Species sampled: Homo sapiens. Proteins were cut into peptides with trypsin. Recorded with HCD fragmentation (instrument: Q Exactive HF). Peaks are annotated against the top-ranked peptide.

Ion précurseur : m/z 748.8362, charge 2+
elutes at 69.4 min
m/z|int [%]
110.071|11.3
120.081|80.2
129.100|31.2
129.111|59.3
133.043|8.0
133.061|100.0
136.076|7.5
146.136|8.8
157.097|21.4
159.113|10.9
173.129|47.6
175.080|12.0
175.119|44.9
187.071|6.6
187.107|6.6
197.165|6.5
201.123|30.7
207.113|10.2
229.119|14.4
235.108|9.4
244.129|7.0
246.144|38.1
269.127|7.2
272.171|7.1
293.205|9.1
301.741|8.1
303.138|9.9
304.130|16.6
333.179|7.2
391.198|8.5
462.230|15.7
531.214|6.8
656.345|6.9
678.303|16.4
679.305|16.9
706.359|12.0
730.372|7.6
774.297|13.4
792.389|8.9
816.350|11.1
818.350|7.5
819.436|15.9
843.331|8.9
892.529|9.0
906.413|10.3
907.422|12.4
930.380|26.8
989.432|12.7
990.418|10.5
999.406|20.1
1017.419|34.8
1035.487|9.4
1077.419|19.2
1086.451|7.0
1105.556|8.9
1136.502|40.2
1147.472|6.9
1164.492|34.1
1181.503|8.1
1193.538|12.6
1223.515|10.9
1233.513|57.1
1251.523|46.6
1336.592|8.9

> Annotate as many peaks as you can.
{"133.061": "y1 +N", "246.144": "y2 +L", "333.179": "y3 +S", "157.097": "b2 +GV", "244.129": "b3 +S", "816.350": "b8", "930.380": "b9 +N", "1017.419": "b10 +S", "1164.492": "b11 +F", "1251.523": "b12 +S", "229.119": "y2-NH3", "462.230": "y4-H2O", "999.406": "b10-H2O", "1147.472": "b11-NH3", "1233.513": "b12-H2O", "129.100": "a2", "989.432": "a10", "1136.502": "a11", "159.113": "int. VS-CO", "173.129": "int. SL-CO", "187.107": "int. VS", "201.123": "int. SL", "207.113": "int. SF-CO", "235.108": "int. SF", "120.081": "F immonium"}

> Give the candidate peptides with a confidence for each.
GVSGDRDENSFSLN, probability 99%

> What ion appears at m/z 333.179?
The peak at m/z 333.179 is assigned to y3, which represents the last 3 residues (SLN), charge 1+.

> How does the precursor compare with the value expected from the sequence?
A theoretical m/z of 748.8342 puts the error at +2.6 ppm.